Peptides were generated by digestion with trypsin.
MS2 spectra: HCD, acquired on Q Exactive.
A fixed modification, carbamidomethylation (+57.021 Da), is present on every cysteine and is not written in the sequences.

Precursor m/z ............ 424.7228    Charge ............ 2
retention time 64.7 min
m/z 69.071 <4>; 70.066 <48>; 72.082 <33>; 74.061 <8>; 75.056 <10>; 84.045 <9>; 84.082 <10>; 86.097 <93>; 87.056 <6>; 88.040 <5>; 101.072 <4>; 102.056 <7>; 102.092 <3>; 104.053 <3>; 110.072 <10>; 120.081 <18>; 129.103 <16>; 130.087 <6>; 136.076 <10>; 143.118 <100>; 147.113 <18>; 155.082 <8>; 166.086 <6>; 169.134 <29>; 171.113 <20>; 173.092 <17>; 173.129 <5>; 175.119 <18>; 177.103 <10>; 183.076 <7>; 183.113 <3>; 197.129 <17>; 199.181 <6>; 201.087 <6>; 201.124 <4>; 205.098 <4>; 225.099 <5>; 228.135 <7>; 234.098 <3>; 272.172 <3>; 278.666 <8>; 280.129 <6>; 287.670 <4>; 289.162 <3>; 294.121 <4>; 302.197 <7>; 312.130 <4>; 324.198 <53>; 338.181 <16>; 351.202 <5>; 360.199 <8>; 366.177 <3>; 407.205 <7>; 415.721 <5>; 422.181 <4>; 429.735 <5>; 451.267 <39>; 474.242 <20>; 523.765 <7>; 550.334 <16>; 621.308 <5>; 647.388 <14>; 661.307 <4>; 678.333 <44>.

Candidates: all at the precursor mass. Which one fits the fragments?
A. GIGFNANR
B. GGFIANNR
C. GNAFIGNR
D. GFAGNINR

Answer: A
A count of matched b and y ions gives 8 for A, 3 for B, 2 for C and 3 for D.

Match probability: 0.99
Annotation:
86.10: Imm-L/I
87.06: Imm-N
120.08: Imm-F
143.12: a(2)
171.11: b(2)
175.12: y(1)
228.14: b(3)
289.16: y(2)
360.20: y(3)
415.72: prec-H2O++
474.24: y(4)
621.31: y(5)
661.31: y(6)-NH3
678.33: y(6)